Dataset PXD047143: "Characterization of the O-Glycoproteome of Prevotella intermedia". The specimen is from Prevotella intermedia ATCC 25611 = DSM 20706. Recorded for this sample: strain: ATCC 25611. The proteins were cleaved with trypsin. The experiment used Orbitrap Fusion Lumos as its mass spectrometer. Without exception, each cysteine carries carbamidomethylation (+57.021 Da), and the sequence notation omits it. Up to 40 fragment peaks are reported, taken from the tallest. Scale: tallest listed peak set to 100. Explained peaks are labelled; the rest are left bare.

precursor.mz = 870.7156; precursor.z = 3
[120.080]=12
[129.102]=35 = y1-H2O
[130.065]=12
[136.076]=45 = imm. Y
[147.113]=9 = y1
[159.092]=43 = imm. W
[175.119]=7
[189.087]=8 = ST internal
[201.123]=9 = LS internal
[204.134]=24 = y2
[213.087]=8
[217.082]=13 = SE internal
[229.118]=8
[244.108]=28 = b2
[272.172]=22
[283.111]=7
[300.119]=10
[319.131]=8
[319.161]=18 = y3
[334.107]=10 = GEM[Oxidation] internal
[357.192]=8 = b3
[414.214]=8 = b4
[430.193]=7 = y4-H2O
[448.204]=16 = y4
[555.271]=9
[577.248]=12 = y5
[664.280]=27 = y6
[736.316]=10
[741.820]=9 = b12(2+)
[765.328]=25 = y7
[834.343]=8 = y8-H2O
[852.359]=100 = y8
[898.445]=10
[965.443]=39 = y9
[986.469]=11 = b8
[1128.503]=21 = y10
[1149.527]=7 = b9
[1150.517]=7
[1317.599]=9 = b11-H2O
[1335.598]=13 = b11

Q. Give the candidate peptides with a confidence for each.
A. WGLGWKEEYGEM[Oxidation]YLSTSEEDGK, probability 99%

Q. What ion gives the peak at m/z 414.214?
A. The peak at m/z 414.214 comes from b4, that is, the first 4 residues (WGLG), charge 1+.

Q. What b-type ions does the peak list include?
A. b2, b3, b4, b8, b9, b11 and b12.

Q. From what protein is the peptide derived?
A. Lipocalin-like domain-containing protein (CTM50_11430, A0A246ESX7), residues 107 to 128 (not unique: other genes encoding it, 4).

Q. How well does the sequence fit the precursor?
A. The mass error is -0.7 ppm, as the calculated m/z is 870.7162.